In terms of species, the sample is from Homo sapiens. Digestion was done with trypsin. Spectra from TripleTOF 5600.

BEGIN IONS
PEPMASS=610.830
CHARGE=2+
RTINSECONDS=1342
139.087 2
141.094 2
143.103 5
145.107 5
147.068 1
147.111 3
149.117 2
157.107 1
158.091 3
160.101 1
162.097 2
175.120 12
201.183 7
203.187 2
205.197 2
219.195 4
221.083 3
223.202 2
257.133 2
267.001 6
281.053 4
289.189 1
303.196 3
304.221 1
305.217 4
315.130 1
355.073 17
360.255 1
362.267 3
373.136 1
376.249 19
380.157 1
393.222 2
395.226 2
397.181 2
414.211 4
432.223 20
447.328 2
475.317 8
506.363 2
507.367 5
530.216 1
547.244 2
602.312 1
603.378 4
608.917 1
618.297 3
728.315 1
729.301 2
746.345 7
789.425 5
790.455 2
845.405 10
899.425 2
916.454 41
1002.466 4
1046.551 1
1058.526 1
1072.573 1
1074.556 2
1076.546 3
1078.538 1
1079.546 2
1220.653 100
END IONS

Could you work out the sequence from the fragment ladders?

For precursor m/z 610.830 and charge 2+: neutral mass 1219.645 Da.

y series | from C-terminus | start H2O + H+ (19.018):
y1 175.120: +156.102 = R
y3 432.223: +257.103 = a gap, perhaps A + W, or E + Q
y4 547.244: +115.021 = D
y6 746.345: +199.101 = a gap, perhaps A + Q
y7 845.405: +99.060 = V
The whole peptide (MH+) lies 375.25 above the last y ion, matching A with the terminal +304.21

b ions: N-terminus first, starting mass one proton (1.007):
b1 376.249: +375.242 = A with the terminal +304.21
b2 475.317: +99.068 = V
b3 603.378: +128.061 = Q
b5 789.425: +186.047 = a gap, perhaps A + D, or E + G
Last b ion to MH+ minus water: 413.22 = a stretch of undetermined residues

Joining the ladders at b 603.378 and y 547.244: 71.04 = A

Sequence with mass gaps: (itraq8)-AVQAD[257.103]R.

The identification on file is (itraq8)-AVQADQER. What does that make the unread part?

QE accounts for the 257.103 gap (calc. 257.101).
Peptide mass: 1219.646 Da (calculated).

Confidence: secure
Identified fragments: 175.120 is y1; 432.223 is y3; 547.244 is y4; 746.345 is y6; 845.405 is y7; 376.249 is b1; 475.317 is b2; 603.378 is b3; 789.425 is b5; 1046.551 is b7; 157.107 is y1-H2O; 158.091 is y1-NH3; 414.211 is y3-H2O; 530.216 is y4-NH3; 447.328 is a2; 602.312 is precursor-NH3²⁺; 1220.653 is precursor; 315.130 is int(QAD); 373.136 is int(DQE)